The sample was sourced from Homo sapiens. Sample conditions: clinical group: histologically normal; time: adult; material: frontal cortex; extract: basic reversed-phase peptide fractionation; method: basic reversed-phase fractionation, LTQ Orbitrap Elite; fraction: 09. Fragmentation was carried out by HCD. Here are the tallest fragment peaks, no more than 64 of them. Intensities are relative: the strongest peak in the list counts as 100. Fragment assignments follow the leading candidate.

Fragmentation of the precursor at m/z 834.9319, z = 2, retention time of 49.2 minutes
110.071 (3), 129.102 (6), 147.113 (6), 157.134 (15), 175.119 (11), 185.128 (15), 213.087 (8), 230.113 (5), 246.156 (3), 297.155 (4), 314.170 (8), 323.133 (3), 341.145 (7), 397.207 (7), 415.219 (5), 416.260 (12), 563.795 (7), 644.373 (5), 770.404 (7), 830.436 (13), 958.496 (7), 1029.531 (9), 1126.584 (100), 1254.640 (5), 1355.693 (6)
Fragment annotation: {"157.134": "a2+", "175.119": "y1+", "185.128": "b2+", "230.113": "internal-TQ", "246.156": "y2+", "297.155": "internal-QPA", "314.170": "b3+", "397.207": "b4-H2O+", "415.219": "b4+", "416.260": "y4+", "563.795": "y11++", "644.373": "y6+", "830.436": "y8+", "958.496": "y9+", "1029.531": "y10+", "1126.584": "y11+", "1254.640": "y12+", "1355.693": "y13+"}
ID: AIETQPAQGELDAVAR - secure, 99%
Mods: none
Chemical formula: C70H117N21O26
Precursor mass error: +0.8 ppm
Share of listed intensity explained: 85%
Source protein: Microtubule-associated protein 6 (MAP6, Q96JE9)
Neutral mass: 1667.849 Da
Order taken from the database: A1-I2, G9-E10, L11-D12, A13-V14